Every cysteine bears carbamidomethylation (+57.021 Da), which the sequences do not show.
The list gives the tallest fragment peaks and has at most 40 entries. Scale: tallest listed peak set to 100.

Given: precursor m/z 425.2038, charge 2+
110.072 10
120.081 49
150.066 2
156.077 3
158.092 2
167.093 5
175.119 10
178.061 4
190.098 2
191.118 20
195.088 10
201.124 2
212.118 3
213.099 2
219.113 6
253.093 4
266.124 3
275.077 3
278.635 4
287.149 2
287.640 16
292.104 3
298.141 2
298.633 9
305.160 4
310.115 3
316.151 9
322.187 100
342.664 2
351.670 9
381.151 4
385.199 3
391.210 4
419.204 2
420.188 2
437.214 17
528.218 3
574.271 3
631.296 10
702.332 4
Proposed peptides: {"FAGHN(+0.98)FR": "99%"}
Mods: deamidation on N5
Molecular formula: C39H52N12O10
Mass error: +0.1 ppm
Matched intensity: 87%
Backbone bonds with an ion: 6 of 6
Measured neutral mass: 848.393 Da
Fragment assignments:
175.119,y1
322.187,y2
437.214,y3
574.271,y4
287.640,y4²⁺
631.296,y5
316.151,y5²⁺
702.332,y6
351.670,y6²⁺
219.113,b2
528.218,b5
158.092,y1-NH3
305.160,y2-NH3
419.204,y3-H2O
420.188,y3-NH3
191.118,a2
167.093,internal-GH-CO
195.088,internal-GH
253.093,internal-HN(+0.98)
266.124,internal-AGH
310.115,internal-GHN(+0.98)
381.151,internal-AGHN(+0.98)
110.072,H immonium
120.081,F immonium

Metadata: The sample comes from Homo sapiens. Proteins were digested with trypsin. The data were collected using HCD fragmentation.